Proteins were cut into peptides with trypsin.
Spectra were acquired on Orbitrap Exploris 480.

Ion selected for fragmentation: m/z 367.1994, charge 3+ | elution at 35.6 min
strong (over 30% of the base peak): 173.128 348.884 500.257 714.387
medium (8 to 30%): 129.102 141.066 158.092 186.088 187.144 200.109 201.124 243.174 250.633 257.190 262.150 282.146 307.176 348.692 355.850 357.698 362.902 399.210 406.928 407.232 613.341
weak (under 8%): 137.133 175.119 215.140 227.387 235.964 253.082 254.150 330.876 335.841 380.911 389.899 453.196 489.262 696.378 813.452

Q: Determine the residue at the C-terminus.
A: It is arginine (R).

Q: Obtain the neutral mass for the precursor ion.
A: With 1.00728 as the proton mass, (m/z − 1.00728) × 3 = 1098.576 Da.

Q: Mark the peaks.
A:
ion	m/z
y1	175.12
y2	262.15
y3	399.21
y3(2+)	200.11
y4	500.26
y4(2+)	250.63
y5	613.34
y5(2+)	307.18
y6	714.39
y6(2+)	357.70
y7	813.45
y7(2+)	407.23
b2	186.09
y6-H2O	696.38
y6-H2O(2+)	348.69
a2	158.09
internal-TV-CO	173.13
internal-TL-CO	187.14
internal-TV	201.12
internal-TL	215.14

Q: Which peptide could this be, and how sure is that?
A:
1. NATVTLTHSR | 99%

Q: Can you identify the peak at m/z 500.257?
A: The peak at m/z 500.257 is y4: the last 4 residues (THSR), charge 1+.

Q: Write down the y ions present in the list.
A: y1, y2, y3, y4, y5, y6 and y7.

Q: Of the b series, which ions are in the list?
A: b2.